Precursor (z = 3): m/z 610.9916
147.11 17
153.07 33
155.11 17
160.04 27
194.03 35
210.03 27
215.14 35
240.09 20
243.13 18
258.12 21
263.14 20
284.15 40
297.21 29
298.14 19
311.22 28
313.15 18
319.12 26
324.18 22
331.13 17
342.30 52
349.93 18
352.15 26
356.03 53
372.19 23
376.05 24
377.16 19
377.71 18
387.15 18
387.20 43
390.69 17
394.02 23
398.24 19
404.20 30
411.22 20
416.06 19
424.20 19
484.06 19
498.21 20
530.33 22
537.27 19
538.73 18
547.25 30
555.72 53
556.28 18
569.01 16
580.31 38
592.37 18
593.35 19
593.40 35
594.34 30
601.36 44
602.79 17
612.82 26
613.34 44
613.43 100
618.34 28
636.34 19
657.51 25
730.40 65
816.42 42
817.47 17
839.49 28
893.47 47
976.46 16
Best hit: (+26.02)-AAVPSGASTGIYEALELR [35%]
Precursor neutral mass: 1829.953 Da
Marked peaks:
mz,ion
530.33,y4
580.31,b7
601.36,y5
730.40,y6
893.47,y7

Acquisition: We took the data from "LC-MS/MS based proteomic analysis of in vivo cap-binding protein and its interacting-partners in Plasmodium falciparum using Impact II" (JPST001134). Taxon: Plasmodium falciparum 3D7. Experimental condition: strain: 3D7. Proteins were proteolysed with trypsin. The mass spectrometer used for acquisition was impact II.